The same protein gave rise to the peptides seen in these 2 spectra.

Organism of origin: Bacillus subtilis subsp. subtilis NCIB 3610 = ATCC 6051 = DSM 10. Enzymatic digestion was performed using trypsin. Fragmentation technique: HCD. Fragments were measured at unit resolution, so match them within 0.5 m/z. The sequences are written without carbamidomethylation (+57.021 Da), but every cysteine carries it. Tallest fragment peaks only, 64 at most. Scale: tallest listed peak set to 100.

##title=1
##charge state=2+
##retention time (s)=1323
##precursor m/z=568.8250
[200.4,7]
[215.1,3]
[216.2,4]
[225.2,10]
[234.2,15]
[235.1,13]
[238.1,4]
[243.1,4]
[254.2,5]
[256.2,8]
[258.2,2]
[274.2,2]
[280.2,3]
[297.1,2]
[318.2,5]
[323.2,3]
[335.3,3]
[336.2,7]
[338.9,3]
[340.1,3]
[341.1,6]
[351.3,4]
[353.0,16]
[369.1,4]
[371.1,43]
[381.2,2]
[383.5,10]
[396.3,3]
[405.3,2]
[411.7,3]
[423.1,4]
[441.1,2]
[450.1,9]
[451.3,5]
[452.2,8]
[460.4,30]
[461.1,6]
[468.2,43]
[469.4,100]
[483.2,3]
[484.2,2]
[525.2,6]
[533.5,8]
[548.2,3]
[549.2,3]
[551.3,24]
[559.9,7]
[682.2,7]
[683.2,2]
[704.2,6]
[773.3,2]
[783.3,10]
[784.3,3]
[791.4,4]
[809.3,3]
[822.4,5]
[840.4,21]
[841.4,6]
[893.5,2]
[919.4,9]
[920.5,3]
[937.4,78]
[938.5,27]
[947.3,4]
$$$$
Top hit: AKPGTITPHSK (prob. 99%)
Fragment matches:
y2 234.2
b3 297.1
b4-H2O 336.2
y3-H2O 353.0
y3 371.1
y4-H2O 450.1
y9-H2O^2 460.4
y4 468.2
y9^2 469.4
y10^2 533.5
b6-NH3 551.3
y6 682.2
y6 13C 683.2
y7 783.3
y7 13C 784.3
y8-H2O 822.4
y8 840.4
y8 13C 841.4
y9-H2O 919.4
y9-H2O 13C 920.5
y9 937.4
y9 13C 938.5

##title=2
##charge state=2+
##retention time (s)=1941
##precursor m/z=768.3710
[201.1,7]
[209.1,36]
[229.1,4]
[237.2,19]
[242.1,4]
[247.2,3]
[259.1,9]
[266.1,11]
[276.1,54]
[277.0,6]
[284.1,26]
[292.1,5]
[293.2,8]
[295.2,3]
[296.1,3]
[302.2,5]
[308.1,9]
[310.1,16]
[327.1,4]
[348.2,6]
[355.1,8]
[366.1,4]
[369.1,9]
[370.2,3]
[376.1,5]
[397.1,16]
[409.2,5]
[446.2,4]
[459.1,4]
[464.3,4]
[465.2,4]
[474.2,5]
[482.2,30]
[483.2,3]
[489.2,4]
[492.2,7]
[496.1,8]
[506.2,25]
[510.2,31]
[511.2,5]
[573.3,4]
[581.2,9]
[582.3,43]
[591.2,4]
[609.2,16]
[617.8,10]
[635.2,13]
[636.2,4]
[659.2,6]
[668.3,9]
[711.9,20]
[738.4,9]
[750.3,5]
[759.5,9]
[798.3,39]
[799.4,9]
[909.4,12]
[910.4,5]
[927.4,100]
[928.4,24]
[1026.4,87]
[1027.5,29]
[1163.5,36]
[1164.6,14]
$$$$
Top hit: ISTAHVEYETETR (prob. 99%)
Fragment matches:
b2 201.1
y2-NH3 259.1
y2 276.1
b3-H2O 284.1
b3 302.2
b4-H2O 355.1
y7^2 464.3
a5 482.2
y4-NH3 489.2
b5-H2O 492.2
y4 506.2
b5 510.2
b5 13C 511.2
y9^2 582.3
b6-H2O 591.2
b6 609.2
y10^2 617.8
y5 635.2
y5 13C 636.2
y11^2 668.3
y12^2 711.9
b7 738.4
prec-H2O^2 759.5
y6 798.3
y6 13C 799.4
y7-H2O 909.4
y7 927.4
y7 13C 928.4
y8 1026.4
y8 13C 1027.5
y9 1163.5
y9 13C 1164.6

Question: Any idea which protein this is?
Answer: Elongation factor Tu (tuf, P33166).

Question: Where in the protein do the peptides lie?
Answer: ISTAHVEYETETR (64-76), AKPGTITPHSK (296-306).

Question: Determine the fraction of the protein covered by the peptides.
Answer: Sequence coverage: 24/396 residues, 6%.